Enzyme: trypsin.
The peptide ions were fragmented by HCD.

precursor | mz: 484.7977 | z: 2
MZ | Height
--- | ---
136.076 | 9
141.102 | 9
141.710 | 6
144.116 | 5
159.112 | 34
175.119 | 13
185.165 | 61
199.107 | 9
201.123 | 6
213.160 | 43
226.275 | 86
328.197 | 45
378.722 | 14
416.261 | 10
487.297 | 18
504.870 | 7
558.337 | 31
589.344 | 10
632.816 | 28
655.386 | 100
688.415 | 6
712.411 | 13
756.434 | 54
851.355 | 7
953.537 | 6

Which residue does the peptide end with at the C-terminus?
Arginine (R).

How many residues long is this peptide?
9 residues in total.

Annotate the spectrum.
* 655.386 = y_6
* 185.165 = a_2
* 756.434 = y_7
* 328.197 = y_6++
* 213.160 = b_2
* 558.337 = y_5
* 487.297 = y_4
* 378.722 = y_7++
* 175.119 = y_1
* 416.261 = y_3
* 199.107 = int TP
* 201.123 = int VT

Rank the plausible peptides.
1) LVTPAALQR (prob. 99%)

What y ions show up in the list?
y1, y3, y4, y5, y6 and y7.

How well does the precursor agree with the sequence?
Since the calculated m/z is 484.7980, the error works out to -0.6 ppm.

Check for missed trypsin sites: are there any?
None were missed.